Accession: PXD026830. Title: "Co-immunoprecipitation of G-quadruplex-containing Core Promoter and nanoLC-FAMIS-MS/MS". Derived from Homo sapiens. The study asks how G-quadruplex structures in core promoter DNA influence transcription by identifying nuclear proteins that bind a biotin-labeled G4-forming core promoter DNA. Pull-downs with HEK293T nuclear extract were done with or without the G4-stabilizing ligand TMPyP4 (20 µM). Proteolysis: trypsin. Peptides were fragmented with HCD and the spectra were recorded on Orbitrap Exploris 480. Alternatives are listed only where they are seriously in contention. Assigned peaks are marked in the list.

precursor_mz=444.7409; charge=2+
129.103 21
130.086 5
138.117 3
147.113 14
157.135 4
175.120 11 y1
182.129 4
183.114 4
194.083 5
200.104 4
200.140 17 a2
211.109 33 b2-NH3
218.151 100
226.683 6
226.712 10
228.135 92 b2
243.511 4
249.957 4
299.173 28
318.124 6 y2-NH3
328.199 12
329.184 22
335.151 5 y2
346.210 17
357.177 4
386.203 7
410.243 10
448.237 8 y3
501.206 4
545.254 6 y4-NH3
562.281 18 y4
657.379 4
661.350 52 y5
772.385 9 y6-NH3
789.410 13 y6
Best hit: VQVNLC[Carbamidomethyl]R
Match probability: 0.99
Mods: carbamidomethylation on C6
Elemental formula: C36H65N13O11S
Theoretical neutral mass: 887.4647 Da
Mass error: +2.8 ppm
Matched intensity: 47%
Cleavages seen: 6 of 6
Protein: Death-associated protein kinase 1 (DAPK1, P53355)
Protein positions: 1148-1154
Protein's organism: Homo sapiens
Order taken from the database: none